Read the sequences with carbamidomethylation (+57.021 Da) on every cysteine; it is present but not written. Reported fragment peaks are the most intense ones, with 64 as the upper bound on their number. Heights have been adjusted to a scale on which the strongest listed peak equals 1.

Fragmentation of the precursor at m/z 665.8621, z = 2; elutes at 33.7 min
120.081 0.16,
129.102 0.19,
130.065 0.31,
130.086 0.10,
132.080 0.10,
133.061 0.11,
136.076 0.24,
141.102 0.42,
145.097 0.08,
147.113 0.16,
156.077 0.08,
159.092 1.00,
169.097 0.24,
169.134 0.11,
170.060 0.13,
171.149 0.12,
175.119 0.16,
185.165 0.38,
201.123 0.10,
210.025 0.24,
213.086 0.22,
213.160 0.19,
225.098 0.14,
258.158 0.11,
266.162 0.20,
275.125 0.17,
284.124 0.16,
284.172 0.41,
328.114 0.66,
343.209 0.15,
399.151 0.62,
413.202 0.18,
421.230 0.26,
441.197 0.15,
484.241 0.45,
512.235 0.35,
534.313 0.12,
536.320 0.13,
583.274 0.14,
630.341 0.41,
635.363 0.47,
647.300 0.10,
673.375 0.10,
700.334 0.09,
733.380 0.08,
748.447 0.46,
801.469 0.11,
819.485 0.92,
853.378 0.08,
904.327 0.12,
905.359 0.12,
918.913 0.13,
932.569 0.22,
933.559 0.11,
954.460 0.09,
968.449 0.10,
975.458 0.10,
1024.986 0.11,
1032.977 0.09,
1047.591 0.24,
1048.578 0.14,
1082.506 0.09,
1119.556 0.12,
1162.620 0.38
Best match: APDDIAITLHHK - 0.99
Monoisotopic mass: 1329.7041 Da | Precursor mass error: +4.2 ppm | Bonds covered: 11 of 11 | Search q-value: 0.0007 | Protein match: Bifunctional polymyxin resistance protein ArnA (arnA, Q8XDZ3) | Taxon: Escherichia coli | Precursor neutral mass: 1329.710 Da | Cleavage: one end was not made by the enzyme | Order not shown by the fragments: none
Ions assigned:
120.081 0.16 unassigned,
129.102 0.19 y1-H2O,
130.065 0.31 unassigned,
130.086 0.10 y1-NH3,
132.080 0.10 unassigned,
133.061 0.11 unassigned,
136.076 0.24 unassigned,
141.102 0.42 a2,
145.097 0.08 unassigned,
147.113 0.16 y1,
156.077 0.08 unassigned,
159.092 1.00 unassigned,
169.097 0.24 b2,
169.134 0.11 unassigned,
170.060 0.13 unassigned,
171.149 0.12 unassigned,
175.119 0.16 unassigned,
185.165 0.38 unassigned,
201.123 0.10 unassigned,
210.025 0.24 unassigned,
213.086 0.22 internal PD,
213.160 0.19 unassigned,
225.098 0.14 unassigned,
258.158 0.11 unassigned,
266.162 0.20 y2-H2O,
275.125 0.17 internal HH,
284.124 0.16 b3,
284.172 0.41 y2,
328.114 0.66 internal PDD,
343.209 0.15 unassigned,
399.151 0.62 b4,
413.202 0.18 unassigned,
421.230 0.26 y3,
441.197 0.15 internal PDDI,
484.241 0.45 a5,
512.235 0.35 b5,
534.313 0.12 y4,
536.320 0.13 unassigned,
583.274 0.14 b6,
630.341 0.41 y11(2+),
635.363 0.47 y5,
647.300 0.10 unassigned,
673.375 0.10 unassigned,
700.334 0.09 unassigned,
733.380 0.08 unassigned,
748.447 0.46 y6,
801.469 0.11 y7-H2O,
819.485 0.92 y7,
853.378 0.08 unassigned,
904.327 0.12 unassigned,
905.359 0.12 unassigned,
918.913 0.13 unassigned,
932.569 0.22 y8,
933.559 0.11 unassigned,
954.460 0.09 unassigned,
968.449 0.10 unassigned,
975.458 0.10 unassigned,
1024.986 0.11 unassigned,
1032.977 0.09 unassigned,
1047.591 0.24 y9,
1048.578 0.14 unassigned,
1082.506 0.09 unassigned,
1119.556 0.12 unassigned,
1162.620 0.38 y10

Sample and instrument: Organisms in this study: Escherichia coli and Saccharomyces cerevisiae. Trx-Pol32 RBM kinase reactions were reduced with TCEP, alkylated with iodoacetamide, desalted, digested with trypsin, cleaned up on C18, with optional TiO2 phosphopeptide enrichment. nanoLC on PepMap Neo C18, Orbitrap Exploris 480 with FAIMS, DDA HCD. Sample details: material: recombinant Trx-Pol32 RBM (aa 248-264) fusion protein expressed in E. coli; treatment: in vitro kinase reaction with TAP-tagged Cdc7. Enzyme used for proteolysis: trypsin. Measured on Orbitrap Exploris 480 (HCD).